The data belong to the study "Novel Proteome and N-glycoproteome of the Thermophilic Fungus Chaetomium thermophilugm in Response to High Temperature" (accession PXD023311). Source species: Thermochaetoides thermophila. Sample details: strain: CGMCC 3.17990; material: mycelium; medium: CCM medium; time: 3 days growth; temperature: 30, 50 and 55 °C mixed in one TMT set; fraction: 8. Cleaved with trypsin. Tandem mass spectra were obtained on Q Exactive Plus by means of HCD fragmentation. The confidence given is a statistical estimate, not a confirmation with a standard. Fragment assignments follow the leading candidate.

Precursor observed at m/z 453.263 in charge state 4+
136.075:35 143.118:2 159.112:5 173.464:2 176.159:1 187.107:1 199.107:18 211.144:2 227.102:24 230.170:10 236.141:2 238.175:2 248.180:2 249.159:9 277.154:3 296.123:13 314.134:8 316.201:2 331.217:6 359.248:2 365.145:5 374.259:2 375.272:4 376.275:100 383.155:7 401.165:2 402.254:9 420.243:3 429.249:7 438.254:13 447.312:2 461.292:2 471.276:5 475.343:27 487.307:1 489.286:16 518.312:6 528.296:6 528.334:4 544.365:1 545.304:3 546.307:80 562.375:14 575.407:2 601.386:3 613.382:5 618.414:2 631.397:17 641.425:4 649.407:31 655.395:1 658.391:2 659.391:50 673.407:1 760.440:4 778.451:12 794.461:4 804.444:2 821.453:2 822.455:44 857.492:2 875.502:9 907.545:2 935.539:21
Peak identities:
* 376.28 = y1
* 546.31 = b4
* 659.39 = b5
* 822.46 = b6
* 136.08 = imm(Y)
* 649.41 = y4
* 475.34 = y2
* 227.10 = internal-PE
* 935.54 = b7
* 199.11 = internal-PE-28
* 631.40 = y4-18
* 489.29 = b3
* 562.38 = y3
* 438.25 = y6(2+)
* 296.12 = internal-PES-18
* 778.45 = y5
* 230.17 = whole tag
* 402.25 = b2
* 875.50 = y6
* 249.16 = internal-IY-28
* 314.13 = internal-PES
* 429.25 = y6-18(2+)
* 518.31 = a4
* 331.22 = b1
* 528.30 = b4-18
* 471.28 = b3-18
* 159.11 = internal-SV-28
* 760.44 = y5-18
* 794.46 = a6
* 277.15 = internal-IY
* 461.29 = a3
* 238.18 = y2(2+)
* 804.44 = b6-18
* 374.26 = a2
* 907.55 = a7
* 211.14 = internal-LP
* 401.17 = internal-PESS
* 316.20 = y4-18(2+)
* 359.25 = y1-17
* 857.49 = y6-18
* 187.11 = internal-SV
* 544.37 = y3-18
Potential peptides:
1. [+229.1629]-TASGIYLPESSVK[+229.1629] 0.99
Modifications: a TMT 6/10/11-plex tag on the N-terminus and a TMT 6/10/11-plex tag on K13 | Matched intensity: 91% | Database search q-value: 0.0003 | Species: Chaetomium thermophilum | Observed mass: 1809.023 Da | Residues the ladder does not order: none